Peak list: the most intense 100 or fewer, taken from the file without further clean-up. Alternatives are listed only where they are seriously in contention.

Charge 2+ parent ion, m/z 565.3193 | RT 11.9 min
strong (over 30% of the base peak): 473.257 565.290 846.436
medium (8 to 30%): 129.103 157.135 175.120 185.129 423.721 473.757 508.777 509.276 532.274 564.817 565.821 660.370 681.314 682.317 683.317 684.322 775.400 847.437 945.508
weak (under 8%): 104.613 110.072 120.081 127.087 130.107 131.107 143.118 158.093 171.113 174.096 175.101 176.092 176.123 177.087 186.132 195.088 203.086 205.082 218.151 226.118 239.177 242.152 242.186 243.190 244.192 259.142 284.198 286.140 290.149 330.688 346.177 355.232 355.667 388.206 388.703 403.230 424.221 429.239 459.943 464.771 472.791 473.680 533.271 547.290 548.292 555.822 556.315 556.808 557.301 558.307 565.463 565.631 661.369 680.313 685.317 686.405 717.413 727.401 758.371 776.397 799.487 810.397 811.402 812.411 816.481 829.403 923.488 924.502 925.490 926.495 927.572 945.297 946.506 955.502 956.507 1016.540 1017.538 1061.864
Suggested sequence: LAVADKEIDR - firm
Modifications: none
Matched intensity: 50%
Observed mass: 1128.624 Da
Assigned peaks: 175.120 = y1 | 290.149 = y2 | 403.230 = y3 | 532.274 = y4 | 660.370 = y5 | 330.688 = y5 2+ | 775.400 = y6 | 388.206 = y6 2+ | 846.436 = y7 | 423.721 = y7 2+ | 945.508 = y8 | 473.257 = y8 2+ | 1016.540 = y9 | 508.777 = y9 2+ | 185.129 = b2 | 284.198 = b3 | 355.232 = b4 | 727.401 = b7 | 955.502 = b9 | 158.093 = y1-NH3 | 758.371 = y6-NH3 | 829.403 = y7-NH3 | 157.135 = a2 | 556.315 = precursor-H2O 2+ | 556.808 = precursor-NH3 2+ | 143.118 = AV-CO internal | 171.113 = AV internal | 242.152 = AVA internal | 286.140 = VAD internal | 176.123 = y1 isotope | 186.132 = b2 isotope | 424.221 = y7 2+ isotope | 473.757 = y8 2+ isotope | 509.276 = y9 2+ isotope | 661.369 = y5 isotope | 776.397 = y6 isotope | 847.437 = y7 isotope | 946.506 = y8 isotope | 956.507 = b9 isotope | 1017.538 = y9 isotope

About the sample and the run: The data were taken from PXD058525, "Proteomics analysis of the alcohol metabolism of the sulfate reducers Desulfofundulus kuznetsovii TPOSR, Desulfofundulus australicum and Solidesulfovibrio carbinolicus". The peptides come from proteins digested with trypsin. Note that the data were acquired on Orbitrap Exploris 480 with HCD fragmentation.